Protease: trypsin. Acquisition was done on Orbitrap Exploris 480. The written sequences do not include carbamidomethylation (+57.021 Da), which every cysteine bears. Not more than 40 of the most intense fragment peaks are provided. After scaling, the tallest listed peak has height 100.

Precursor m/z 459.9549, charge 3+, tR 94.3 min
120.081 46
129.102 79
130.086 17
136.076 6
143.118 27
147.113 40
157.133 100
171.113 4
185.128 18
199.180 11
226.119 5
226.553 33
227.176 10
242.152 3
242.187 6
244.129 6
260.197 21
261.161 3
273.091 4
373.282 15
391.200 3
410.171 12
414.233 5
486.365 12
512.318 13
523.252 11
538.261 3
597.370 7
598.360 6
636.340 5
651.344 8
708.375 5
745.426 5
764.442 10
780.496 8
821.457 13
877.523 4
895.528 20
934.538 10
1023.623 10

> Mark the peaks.
y(1) +K	147.11
y(2) +I	260.20
y(3) +I	373.28
y(4) +I	486.37
y(6) +FF	780.50
y(7) +D	895.53
y(8) +K	1023.62
y(8)^2+	512.32
y(10)^2+ +GI	597.37
b(2) +AL	185.13
b(3) +G	242.15
b(6) +IKD	598.36
b(7) +F	745.43
y(1)-18	129.10
y(1)-17	130.09
y(2)-18	242.19
y(7)-18	877.52
a(2)	157.13
int(LG-28)	143.12
int(LG)	171.11
int(II-28)	199.18
int(II)	227.18
int(KD)	244.13
int(FI)	261.16
int(KDF)	391.20
int(DFF)	410.17
int(GIKD)	414.23
int(DFFI)	523.25
imm(F)	120.08

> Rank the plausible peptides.
ALGIKDFFIIIK
Probability: 0.99
Alternatives: none

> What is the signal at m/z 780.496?
At m/z 780.496 the ion is y(6), which denotes the last 6 residues (FFIIIK), charge 1+.

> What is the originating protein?
ABC-type dipeptide/oligopeptide/nickel transport system, permease component (Ferpe_0612, H9UB49), residues 205 to 216.

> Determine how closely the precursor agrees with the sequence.
theoretical_mz=459.9550; error=-0.2 ppm.

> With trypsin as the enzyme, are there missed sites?
It contains 1, located after K5.